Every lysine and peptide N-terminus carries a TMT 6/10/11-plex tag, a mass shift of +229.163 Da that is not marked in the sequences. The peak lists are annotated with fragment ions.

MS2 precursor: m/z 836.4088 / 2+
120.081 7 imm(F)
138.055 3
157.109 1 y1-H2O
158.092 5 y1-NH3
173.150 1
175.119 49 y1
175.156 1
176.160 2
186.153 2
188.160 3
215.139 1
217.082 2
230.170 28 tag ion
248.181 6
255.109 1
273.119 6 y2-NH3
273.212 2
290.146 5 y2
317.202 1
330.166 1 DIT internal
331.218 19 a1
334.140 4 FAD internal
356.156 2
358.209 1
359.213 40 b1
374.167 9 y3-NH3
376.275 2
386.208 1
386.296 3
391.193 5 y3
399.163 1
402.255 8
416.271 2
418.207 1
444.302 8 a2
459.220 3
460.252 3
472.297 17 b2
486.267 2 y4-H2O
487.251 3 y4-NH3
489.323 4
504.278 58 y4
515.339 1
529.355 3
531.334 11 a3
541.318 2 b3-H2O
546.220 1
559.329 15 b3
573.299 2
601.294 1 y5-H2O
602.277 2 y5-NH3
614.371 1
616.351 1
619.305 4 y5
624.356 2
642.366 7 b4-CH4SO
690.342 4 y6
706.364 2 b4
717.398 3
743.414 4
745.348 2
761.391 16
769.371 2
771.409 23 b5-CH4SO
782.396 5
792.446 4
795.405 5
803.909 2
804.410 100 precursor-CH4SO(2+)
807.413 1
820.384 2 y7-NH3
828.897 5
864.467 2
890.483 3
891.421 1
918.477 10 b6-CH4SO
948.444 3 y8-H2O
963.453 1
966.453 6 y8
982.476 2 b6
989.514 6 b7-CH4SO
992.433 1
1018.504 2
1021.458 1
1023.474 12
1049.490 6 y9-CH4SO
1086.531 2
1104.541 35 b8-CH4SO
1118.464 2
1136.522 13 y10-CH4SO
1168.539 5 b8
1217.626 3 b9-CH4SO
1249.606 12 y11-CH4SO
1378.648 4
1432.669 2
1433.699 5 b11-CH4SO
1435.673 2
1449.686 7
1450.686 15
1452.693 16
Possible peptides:
* ELSM(ox)EFADITDR (prob. 0.99)
Modified residues: oxidation on M4; Formula: C68[13C]4H115N16[15N]O26S; Monoisotopic mass: 1670.8024 Da; Precursor error: +0.4 ppm; Intensity explained: 74%; Bonds covered: 10 of 11; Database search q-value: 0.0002; Taxon: Drosophila melanogaster

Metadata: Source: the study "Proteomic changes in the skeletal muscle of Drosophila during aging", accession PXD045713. Source species: Drosophila melanogaster. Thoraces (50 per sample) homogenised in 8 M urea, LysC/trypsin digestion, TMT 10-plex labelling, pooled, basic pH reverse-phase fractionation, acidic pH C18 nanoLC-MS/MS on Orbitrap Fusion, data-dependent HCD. Digestion was done with trypsin. The instrument was Orbitrap Fusion, and the fragmentation method was HCD.